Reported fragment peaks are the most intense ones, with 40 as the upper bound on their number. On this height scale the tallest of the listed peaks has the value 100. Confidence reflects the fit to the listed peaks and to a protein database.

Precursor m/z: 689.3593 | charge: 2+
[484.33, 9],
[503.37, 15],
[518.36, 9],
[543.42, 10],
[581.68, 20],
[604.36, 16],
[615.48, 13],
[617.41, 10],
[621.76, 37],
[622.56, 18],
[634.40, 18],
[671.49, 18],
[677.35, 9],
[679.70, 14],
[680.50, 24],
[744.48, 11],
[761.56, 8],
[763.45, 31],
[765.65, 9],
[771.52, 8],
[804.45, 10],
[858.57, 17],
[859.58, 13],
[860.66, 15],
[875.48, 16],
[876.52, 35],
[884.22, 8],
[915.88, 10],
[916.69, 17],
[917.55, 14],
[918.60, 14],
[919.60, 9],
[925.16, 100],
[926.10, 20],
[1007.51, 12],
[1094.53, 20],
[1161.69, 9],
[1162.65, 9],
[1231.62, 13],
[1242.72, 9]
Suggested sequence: GLLSMLEMNLEK [0.99]
PTMs: none; Elemental formula: C59H104N14O19S2; Calculated monoisotopic mass: 1376.7044 Da; Precursor error: -0.2 ppm; Bonds covered: 8 of 11; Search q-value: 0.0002
Fragment annotation: b5-H2O (484.33), y4 (503.37), y10^2 (604.36), b6 (615.48), y5 (634.40), prec-H2O^2 (680.50), b7 (744.48), y6 (763.45), b8 (875.48), y7 (876.52), y8 (1007.51), y9 (1094.53), b11 (1231.62)

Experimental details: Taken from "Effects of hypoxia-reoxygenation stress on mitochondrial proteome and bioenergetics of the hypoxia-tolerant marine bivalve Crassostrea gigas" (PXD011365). The sample originates from Magallana gigas. Experimental condition: material: gill mitochondria; extract: phosphoprotein-enriched mitochondrial proteins. The protein sample was treated with trypsin for digestion. Low-resolution MS/MS; allow 0.5 m/z on fragment masses.